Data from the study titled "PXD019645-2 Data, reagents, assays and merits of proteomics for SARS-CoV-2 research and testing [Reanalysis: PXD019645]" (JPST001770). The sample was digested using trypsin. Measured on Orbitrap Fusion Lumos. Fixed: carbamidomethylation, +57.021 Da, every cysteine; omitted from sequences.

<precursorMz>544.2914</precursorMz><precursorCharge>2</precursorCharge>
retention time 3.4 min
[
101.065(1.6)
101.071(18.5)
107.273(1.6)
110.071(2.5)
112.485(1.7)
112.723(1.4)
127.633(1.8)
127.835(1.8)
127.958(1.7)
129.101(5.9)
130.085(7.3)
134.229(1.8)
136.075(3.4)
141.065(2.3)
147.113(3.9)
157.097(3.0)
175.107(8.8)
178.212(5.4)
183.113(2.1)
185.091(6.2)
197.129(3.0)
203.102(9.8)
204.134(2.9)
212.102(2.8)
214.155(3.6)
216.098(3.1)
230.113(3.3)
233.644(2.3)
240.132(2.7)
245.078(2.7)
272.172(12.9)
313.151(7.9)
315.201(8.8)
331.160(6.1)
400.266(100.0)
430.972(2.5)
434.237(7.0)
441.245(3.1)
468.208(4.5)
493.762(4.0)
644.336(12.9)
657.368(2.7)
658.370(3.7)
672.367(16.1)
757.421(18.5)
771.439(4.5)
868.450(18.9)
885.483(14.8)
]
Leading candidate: TTQIEDPRK [near certain]
Modified residues: none
Calculated monoisotopic mass: 1086.5669 Da
Assigned peaks:
101.071 → imm Q
129.101 → y1-18
130.085 → y1-17
147.113 → y1
175.107 → a2
185.091 → b2-18
203.102 → b2
212.102 → int. TQ-18
230.113 → int. TQ
245.078 → int. ED
313.151 → b3-18
331.160 → b3
400.266 → y3
434.237 → y7-18(2+)
493.762 → y8(2+)
644.336 → y5
757.421 → y6
868.450 → y7-17
885.483 → y7